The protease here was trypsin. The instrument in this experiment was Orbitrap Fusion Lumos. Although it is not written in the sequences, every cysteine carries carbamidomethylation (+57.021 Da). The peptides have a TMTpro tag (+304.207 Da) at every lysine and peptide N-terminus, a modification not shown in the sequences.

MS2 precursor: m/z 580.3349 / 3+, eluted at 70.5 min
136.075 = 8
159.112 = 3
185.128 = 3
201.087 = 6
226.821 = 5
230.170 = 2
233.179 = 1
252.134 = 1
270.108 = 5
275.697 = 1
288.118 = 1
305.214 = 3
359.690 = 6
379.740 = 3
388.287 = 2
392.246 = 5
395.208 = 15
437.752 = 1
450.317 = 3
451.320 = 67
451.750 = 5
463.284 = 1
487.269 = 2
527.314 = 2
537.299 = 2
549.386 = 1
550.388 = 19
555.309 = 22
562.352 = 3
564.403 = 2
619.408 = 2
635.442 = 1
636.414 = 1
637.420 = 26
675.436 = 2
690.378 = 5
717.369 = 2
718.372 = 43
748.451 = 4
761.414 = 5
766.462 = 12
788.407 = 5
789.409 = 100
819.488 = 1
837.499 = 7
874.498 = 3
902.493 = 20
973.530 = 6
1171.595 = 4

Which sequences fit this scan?
SYYALAESVK (confidence 99%)

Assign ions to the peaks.
451.32 (y(1)), 550.39 (y(2)), 275.70 (y(2)^2), 637.42 (y(3)), 766.46 (y(4)), 837.50 (y(5)), 392.25 (b(1)), 555.31 (b(2)), 718.37 (b(3)), 789.41 (b(4)), 902.49 (b(5)), 973.53 (b(6)), 619.41 (y(3)-H2O), 748.45 (y(4)-H2O), 819.49 (y(5)-H2O), 537.30 (b(2)-H2O), 1171.60 (b(8)-H2O), 527.31 (a(2)), 690.38 (a(3)), 761.41 (a(4)), 874.50 (a(5)), 185.13 (int(AL)), 201.09 (int(AE)), 270.11 (int(AES-H2O)), 288.12 (int(AES)), 136.08 (imm(Y)), 305.21 (whole tag)

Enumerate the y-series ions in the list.
y1, y2, y3, y4 and y5.